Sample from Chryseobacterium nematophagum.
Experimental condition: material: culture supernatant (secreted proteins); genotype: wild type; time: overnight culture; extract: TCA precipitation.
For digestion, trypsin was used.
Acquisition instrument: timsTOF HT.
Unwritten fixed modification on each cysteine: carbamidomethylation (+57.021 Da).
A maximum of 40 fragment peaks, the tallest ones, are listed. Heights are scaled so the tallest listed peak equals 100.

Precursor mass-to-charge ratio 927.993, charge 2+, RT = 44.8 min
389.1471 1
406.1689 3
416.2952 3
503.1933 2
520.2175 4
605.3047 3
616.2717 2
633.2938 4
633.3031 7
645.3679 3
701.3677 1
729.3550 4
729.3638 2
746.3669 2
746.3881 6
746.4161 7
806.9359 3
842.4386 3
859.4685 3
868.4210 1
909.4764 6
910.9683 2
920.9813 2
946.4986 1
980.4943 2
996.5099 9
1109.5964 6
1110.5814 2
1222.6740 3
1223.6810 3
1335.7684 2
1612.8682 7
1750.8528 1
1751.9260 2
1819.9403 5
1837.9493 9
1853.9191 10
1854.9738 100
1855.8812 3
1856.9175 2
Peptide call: NQYNILLSYTNDIRK, 50% / NQYNLLLSYTNDIRK, 50%
Observed mass: 1853.971 Da
Ions assigned, assuming the first:
416.2952: y3
645.3679: y5
746.4161: y6
909.4764: y7
996.5099: y8
1109.5964: y9
1222.6740: y10
1335.7684: y11
1612.8682: y13
806.9359: y13++
406.1689: b3
520.2175: b4
633.3031: b5
746.3881: b6
859.4685: b7
946.4986: b8
389.1471: b3-NH3
503.1933: b4-NH3
616.2717: b5-NH3
729.3550: b6-NH3
842.4386: b7-NH3
605.3047: a5
1854.9738: precursor
1223.6810: y10 iso1